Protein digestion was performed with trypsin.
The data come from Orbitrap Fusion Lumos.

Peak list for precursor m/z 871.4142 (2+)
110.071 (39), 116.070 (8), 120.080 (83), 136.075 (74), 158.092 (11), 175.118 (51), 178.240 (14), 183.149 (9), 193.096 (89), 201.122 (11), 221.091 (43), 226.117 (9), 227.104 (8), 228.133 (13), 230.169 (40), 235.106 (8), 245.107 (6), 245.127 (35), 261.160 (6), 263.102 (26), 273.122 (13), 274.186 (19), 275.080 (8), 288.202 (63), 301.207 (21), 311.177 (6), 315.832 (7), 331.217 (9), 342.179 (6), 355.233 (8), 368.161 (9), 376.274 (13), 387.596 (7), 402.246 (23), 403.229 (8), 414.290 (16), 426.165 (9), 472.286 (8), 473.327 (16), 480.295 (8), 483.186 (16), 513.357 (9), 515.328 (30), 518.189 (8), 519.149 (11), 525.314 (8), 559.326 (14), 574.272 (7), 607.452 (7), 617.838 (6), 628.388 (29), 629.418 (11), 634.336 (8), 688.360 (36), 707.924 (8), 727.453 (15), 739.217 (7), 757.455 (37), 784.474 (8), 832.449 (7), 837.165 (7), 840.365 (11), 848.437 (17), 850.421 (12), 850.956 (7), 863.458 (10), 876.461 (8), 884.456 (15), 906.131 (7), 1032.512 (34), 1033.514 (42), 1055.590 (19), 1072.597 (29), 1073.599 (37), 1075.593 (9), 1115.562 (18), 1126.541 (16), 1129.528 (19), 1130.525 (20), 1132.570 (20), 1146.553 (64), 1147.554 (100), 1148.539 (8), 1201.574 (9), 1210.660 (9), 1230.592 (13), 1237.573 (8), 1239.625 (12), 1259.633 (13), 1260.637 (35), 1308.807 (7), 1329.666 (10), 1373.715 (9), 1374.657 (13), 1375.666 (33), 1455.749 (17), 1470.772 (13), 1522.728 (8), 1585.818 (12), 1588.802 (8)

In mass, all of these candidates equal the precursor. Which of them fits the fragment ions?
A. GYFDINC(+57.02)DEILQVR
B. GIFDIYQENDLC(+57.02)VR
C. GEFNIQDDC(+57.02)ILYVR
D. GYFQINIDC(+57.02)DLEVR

GYFDINC(+57.02)DEILQVR, option A.

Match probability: 99%
Ion assignments: 120.080 [imm. F], 136.075 [imm. Y], 158.092 [y1-NH3], 175.118 [y1], 193.096 [a2], 221.091 [b2], 274.186 [y2], 355.233 [internal ILQ], 368.161 [b3], 402.246 [y3], 426.165 [internal YFD], 483.186 [b4], 515.328 [y4], 518.189 [internal C(+57.02)DEI], 519.149 [internal NC(+57.02)DE], 757.455 [y6], 1032.512 [y8], 1033.514 [y8 isotope], 1129.528 [y9-NH3], 1130.525 [y9-NH3 isotope], 1146.553 [y9], 1259.633 [y10], 1374.657 [y11]